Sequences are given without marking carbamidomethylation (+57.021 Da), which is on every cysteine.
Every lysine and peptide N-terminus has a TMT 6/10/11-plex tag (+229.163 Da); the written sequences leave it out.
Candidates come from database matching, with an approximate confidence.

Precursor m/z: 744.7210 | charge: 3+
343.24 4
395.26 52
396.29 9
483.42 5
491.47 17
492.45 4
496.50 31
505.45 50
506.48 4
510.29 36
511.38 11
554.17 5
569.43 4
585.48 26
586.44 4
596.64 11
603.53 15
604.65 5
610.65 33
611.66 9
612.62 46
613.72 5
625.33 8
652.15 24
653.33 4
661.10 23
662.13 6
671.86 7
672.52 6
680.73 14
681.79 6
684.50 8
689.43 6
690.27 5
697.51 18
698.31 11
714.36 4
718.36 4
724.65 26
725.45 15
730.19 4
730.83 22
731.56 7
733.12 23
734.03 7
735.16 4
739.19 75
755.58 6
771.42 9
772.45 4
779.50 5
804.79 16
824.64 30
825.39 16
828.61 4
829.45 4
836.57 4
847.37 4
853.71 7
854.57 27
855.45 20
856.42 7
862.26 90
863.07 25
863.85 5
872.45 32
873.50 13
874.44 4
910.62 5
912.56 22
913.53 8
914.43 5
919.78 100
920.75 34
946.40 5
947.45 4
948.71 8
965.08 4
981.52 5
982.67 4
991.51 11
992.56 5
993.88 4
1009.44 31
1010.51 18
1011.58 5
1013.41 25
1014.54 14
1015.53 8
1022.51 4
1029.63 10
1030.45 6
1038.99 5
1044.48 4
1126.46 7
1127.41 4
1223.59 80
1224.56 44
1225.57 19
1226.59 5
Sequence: IIEVSTHPLTGMVDDGYR (confidence 0.99)
Mods: only the fixed ones
Chemical formula: C95[13C]4H159N24[15N]O31S
Calculated mass: 2231.1459 Da
Matched intensity: 66%
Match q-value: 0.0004
Taxon: Sparus aurata
Residues whose order the peaks leave open: I2-E3, M12-V13, G16-Y17
Marked peaks: b1 (343.24) | y3 (395.26) | y3 iso1 (396.29) | b7^2 (505.45) | y4 (510.29) | y4 iso1 (511.38) | b3 (585.48) | b3 iso1 (586.44) | y11-H2O^2 (603.53) | b9^2 (610.65) | y11^2 (612.62) | y5 (625.33) | b10-H2O^2 (652.15) | b10^2 (661.10) | y12^2 or b11-H2O^2 (680.73) | b4 (684.50) | b11^2 (689.43) | y13^2 (731.56) | precursor-H2O^3 (739.19) | b5 (771.42) | b5 iso1 (772.45) | b13^2 (804.79) | y15^2 (824.64) | b6-H2O (854.57) | b14^2 (862.26) | b6 (872.45) | b6 iso1 (873.50) | y8 (912.56) | y8 iso1 (913.53) | b15^2 (919.78) | b7 (1009.44) | b7 iso1 (1010.51) | y9 (1013.41) | y9 iso1 (1014.54) | b17^2 (1029.63) | y10 (1126.46) | y10 iso1 (1127.41) | y11 (1223.59) | y11 iso1 (1224.56)

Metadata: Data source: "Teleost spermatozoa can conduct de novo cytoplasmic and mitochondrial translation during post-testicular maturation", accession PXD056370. Derived from Sparus aurata. FACS-isolated cells or sperm lysed in SDS; FASP tryptic digestion; TMT 6-plex (whole cell) or 10-plex (nuclear) labelling; SCX or high-pH RP fractionation; nanoLC-MS/MS on LTQ-Orbitrap XL (CID/HCD) or Orbitrap Fusion Lumos (SPS-MS3). Proteins were digested with trypsin. The fragments were produced by CID. Fragment m/z values are accurate only to about 0.5.